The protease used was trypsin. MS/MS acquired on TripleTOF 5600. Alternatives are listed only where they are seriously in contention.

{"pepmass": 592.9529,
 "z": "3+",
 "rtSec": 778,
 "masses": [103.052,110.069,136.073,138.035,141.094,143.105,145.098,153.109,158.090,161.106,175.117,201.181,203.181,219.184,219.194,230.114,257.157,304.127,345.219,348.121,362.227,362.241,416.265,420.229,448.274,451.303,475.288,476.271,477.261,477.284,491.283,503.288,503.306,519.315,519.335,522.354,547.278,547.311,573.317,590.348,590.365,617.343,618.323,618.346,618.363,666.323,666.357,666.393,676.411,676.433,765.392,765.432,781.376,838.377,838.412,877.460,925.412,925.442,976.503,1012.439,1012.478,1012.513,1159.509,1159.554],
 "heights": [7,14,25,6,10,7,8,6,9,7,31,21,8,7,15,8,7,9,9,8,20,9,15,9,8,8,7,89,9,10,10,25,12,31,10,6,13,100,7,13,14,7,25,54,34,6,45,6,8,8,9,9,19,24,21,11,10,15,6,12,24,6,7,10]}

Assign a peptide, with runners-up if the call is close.
(+304.21)-GNAAFSSGDYSAAVR (confidence 0.99)

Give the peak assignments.
y1 at 175.12; y3 at 345.22; y4 at 416.27; y5 at 503.29; y6 at 666.36; y7 at 781.38; y8 at 838.41; y9 at 925.44; y10 at 1012.48; y11 at 1159.55; b1 at 362.23; b2 at 476.27; b3 at 547.31; b4 at 618.35; b5 at 765.43; y1-NH3 at 158.09; y2-NH3 at 257.16; a2 at 448.27; a3 at 519.32; a4 at 590.35; int SAA at 230.11; Y immonium at 136.07

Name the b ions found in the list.
b1, b2, b3, b4 and b5.

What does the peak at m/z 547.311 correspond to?
m/z 547.311 is identified as b3, representing the first 3 residues (GNA), charge 1+.

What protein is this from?
STI1 domain-containing protein (Ahy_A01g002740, A0A445ER99), residues 9 to 23; the same sequence is also encoded elsewhere (other genes: 1).